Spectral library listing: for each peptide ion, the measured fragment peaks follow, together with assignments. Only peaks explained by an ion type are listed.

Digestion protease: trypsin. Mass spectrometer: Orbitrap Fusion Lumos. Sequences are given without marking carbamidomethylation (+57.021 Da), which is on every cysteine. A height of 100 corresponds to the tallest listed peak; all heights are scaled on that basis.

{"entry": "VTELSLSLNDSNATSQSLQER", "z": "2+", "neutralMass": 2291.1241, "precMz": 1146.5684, "mzs": [173.129, 175.118, 183.112, 201.122, 213.085, 231.097, 304.160, 312.155, 330.163, 432.218, 512.272, 545.304, 625.348, 632.336, 847.420, 948.473, 1019.508, 1133.544, 1220.581, 1335.612, 1432.629, 1449.653, 1562.730, 1649.763, 1762.844, 1849.873], "intensities": [24, 56, 56, 56, 12, 40, 15, 86, 21, 24, 22, 22, 19, 49, 57, 64, 38, 43, 74, 57, 30, 95, 50, 100, 34, 36], "assignment": ["a2+", "y1+", "b2-H2O+", "b2+", "internal-TE-H2O", "internal-TE", "y2+", "b3-H2O+", "b3+", "y3+", "b5-H2O+", "y4+", "b6-H2O+", "y5+", "y7+", "y8+", "y9+", "y10+", "y11+", "y12+", "y13-NH3+", "y13+", "y14+", "y15+", "y16+", "y17+"]}
Confidence: confident, 99%

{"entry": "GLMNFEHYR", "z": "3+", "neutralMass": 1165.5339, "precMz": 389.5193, "mzs": [110.071, 120.081, 136.076, 143.118, 158.092, 171.113, 175.119, 238.124, 246.091, 338.183, 475.242, 604.286, 751.353, 848.375, 865.397], "intensities": [24, 73, 14, 69, 16, 8, 100, 7, 11, 12, 26, 20, 19, 5, 17], "assignment": ["immonium H", "immonium F", "immonium Y", "a2+", "y1-NH3+", "b2+", "y1+", "y3++", "internal-MN", "y2+", "y3+", "y4+", "y5+", "y6-NH3+", "y6+"]}
Confidence: confident, 99%